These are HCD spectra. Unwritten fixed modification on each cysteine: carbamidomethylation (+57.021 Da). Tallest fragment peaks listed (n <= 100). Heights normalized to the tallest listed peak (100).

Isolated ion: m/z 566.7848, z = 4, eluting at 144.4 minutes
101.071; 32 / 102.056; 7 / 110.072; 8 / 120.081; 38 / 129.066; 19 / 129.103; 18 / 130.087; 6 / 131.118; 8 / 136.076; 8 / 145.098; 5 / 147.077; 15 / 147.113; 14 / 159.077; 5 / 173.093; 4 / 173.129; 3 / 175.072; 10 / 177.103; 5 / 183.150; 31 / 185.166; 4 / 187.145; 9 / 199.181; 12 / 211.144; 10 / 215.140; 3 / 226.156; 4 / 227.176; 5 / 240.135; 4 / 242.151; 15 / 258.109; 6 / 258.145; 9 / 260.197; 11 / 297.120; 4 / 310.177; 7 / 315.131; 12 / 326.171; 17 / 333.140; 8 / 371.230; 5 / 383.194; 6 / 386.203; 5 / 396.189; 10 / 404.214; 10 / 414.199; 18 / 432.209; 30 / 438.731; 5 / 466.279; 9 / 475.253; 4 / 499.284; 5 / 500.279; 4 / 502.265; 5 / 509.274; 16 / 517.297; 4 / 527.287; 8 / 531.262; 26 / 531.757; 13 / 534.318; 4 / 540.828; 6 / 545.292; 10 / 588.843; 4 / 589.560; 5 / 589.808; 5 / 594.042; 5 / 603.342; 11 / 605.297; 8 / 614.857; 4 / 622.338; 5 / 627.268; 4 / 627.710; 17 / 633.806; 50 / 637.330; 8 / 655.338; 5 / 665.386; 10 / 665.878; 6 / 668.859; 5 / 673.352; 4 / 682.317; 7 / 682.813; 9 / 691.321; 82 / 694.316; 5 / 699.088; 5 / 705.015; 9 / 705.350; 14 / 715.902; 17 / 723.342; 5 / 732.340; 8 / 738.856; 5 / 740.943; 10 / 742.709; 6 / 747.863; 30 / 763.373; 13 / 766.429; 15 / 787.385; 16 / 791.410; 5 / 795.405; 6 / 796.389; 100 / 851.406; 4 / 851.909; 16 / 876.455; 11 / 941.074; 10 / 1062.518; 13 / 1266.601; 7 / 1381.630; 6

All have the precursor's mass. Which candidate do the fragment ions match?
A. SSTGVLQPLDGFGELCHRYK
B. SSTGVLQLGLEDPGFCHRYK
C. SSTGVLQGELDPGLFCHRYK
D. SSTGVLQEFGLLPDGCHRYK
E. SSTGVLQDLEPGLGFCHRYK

A fits best.

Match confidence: 0.99
Peak annotations: 796.39: y13^2+, 691.32: y11^2+, 633.81: y10^2+, 120.08: Imm-F, 101.07: Imm-Q, 183.15: int PL-CO, 432.21: b5, 747.86: y12^2+, 531.26: y13^3+, 129.10: y1-H2O, 414.20: b5-H2O, 326.17: int PLD, 787.39: y13-H2O^2+, 851.91: y14-NH3^2+, 147.08: a2, 242.15: int LQ, 147.11: y1, 763.37: y5, 1062.52: y8, 531.76: y8^2+, 315.13: b4-H2O, 876.46: y6, 603.34: y4, 211.14: int PL, 404.21: a5, 545.29: b6, 175.07: b2, 466.28: y3, 682.81: y11-NH3^2+, 258.15: int TGV, 136.08: Imm-Y, 527.29: b6-H2O, 333.14: b4, 110.07: Imm-H, 605.30: y9^2+, 102.06: Imm-E, 1266.60: y10, 310.18: y2, 682.32: y11-H2O^2+, 130.09: y1-NH3, 383.19: int PLDG, 258.11: b3-H2O, 1381.63: y11, 159.08: int TG, 655.34: b7-H2O, 738.86: y12-H2O^2+, 371.23: int TGVL, 438.73: y6^2+, 673.35: b7, 851.41: y14-H2O^2+, 517.30: a6, 240.14: int TGV-H2O